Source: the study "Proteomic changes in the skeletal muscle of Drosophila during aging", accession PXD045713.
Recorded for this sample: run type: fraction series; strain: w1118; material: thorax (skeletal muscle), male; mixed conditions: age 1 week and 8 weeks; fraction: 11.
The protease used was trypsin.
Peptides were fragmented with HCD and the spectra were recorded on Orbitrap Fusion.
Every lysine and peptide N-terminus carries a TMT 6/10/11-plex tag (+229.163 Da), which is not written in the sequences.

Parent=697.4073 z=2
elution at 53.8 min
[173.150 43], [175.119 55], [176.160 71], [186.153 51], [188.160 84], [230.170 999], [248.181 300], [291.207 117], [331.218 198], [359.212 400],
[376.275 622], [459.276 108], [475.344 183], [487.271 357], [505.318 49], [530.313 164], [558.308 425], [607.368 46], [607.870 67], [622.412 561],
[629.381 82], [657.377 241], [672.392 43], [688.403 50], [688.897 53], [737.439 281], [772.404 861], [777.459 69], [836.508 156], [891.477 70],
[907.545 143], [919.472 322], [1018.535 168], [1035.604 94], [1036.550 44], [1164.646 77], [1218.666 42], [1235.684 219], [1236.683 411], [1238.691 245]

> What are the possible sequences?
EQAVDFVK
Conf.: very strong

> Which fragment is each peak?
m/z 230.170: tag ion
m/z 772.404: b5
m/z 376.275: y1
m/z 622.412: y3
m/z 558.308: b3
m/z 359.212: b1
m/z 487.271: b2
m/z 919.472: b6
m/z 737.439: y4
m/z 657.377: b4
m/z 331.218: a1
m/z 475.344: y2
m/z 1018.535: b7
m/z 530.313: a3
m/z 836.508: y5
m/z 907.545: y6
m/z 459.276: a2
m/z 1035.604: y7
m/z 629.381: a4
m/z 891.477: a6
m/z 688.897: parent-NH3²⁺
m/z 688.403: parent-H2O²⁺

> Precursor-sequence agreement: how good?
The error is -1.3 ppm relative to the theoretical m/z of 697.4082.

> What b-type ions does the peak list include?
b1, b2, b3, b4, b5, b6 and b7.

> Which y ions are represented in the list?
y1, y2, y3, y4, y5, y6 and y7.

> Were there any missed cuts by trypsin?
No missed sites.